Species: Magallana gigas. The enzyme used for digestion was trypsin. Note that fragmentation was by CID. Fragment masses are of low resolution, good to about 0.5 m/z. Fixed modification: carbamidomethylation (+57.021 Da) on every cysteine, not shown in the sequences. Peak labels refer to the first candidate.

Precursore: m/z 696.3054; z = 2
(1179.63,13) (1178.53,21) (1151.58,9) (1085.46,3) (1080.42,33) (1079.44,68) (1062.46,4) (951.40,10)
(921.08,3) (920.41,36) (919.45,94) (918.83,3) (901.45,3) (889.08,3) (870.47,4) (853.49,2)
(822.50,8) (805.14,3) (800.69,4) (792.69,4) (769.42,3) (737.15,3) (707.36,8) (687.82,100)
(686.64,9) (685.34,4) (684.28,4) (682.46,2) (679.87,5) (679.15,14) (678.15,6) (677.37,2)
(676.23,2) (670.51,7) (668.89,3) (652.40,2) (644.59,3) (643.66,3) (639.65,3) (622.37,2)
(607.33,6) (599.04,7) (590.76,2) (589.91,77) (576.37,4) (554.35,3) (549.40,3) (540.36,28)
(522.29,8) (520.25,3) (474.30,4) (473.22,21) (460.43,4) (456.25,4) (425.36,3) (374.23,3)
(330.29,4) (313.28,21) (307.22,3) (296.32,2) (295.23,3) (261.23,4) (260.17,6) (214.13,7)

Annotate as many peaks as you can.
{"307.22": "y2 +CK", "522.29": "y4 +SQ", "707.36": "y6 +GQ", "822.50": "y7 +D", "919.45": "y8 +P", "1079.44": "y9 +C", "540.36": "y9++", "1178.53": "y10 +V", "589.91": "y10++", "214.13": "b2 +NV", "313.28": "b3 +V", "473.22": "b4 +C", "685.34": "b6 +PD", "870.47": "b8 +GQ", "1085.46": "b10 +SQ", "901.45": "y8-H2O", "1062.46": "y9-NH3", "295.23": "b3-H2O", "456.25": "b4-NH3", "853.49": "b8-NH3", "474.30": "b4 isotope", "920.41": "y8 isotope", "1080.42": "y9 isotope", "1179.63": "y10 isotope"}

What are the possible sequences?
1. NVVCPDGQSQCK, 0.99

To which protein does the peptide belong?
Granulins domain-containing protein (A0A8W8MQI2), residues 641 to 652; number of other genes with the same peptide: 1.

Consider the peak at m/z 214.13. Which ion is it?
You are looking at b2 at m/z 214.13, which corresponds to the first 2 residues (NV), charge 1+.